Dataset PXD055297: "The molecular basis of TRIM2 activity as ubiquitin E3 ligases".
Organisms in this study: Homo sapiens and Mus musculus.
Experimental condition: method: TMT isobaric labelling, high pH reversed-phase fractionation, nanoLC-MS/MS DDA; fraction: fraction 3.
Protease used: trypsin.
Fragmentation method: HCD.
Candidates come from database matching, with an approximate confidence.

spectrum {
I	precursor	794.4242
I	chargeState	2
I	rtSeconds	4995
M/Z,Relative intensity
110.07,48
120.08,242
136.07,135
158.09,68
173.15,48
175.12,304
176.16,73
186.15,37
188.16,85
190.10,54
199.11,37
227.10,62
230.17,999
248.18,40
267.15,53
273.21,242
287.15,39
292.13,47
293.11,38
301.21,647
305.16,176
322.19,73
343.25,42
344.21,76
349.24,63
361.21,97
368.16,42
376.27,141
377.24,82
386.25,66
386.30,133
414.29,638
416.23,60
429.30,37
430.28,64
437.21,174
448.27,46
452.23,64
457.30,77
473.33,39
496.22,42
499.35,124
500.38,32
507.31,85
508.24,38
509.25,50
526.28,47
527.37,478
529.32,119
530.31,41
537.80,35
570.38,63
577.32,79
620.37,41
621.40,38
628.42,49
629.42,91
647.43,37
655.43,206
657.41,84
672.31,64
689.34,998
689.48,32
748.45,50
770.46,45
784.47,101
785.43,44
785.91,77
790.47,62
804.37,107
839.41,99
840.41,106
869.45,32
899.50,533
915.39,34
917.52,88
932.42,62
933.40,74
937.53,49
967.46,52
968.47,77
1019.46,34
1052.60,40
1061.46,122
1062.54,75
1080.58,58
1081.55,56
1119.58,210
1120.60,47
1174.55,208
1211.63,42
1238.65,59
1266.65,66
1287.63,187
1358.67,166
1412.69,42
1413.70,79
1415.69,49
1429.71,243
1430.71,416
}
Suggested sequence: (tmt)-ALLQEDYGFFR - confident
Modified residues: a TMT 6/10/11-plex tag on the N-terminus; Chemical formula: C72[13C]4H111N16[15N]O20; Calculated mass: 1586.8296 Da; Share of listed intensity explained: 60%; Protein: Solute carrier family 12 member 9 (Slc12a9, Q99MR3); Organism: Mus musculus; Neutral mass: 1586.834 Da
Labelled peaks: y1 175.12 | y2 322.19 | y4 526.28 | y5 689.34 | y6 804.37 | y7 933.40 | y8 1061.46 | y9 1174.55 | y10 1287.63 | b1 301.21 | b2 414.29 | b3 527.37 | b4 655.43 | b5 784.47 | b6 899.50 | b8 1119.58 | b9 1266.65 | y1-NH3 158.09 | y2-NH3 305.16 | y3-NH3 452.23 | y4-NH3 509.25 | y5-NH3 672.31 | y7-H2O 915.39 | a1 273.21 | a2 386.30 | a9 1238.65 | p-NH3²⁺ 785.91 | int(YGF) 368.16 | F immonium 120.08 | Y immonium 136.07 | intact tag 230.17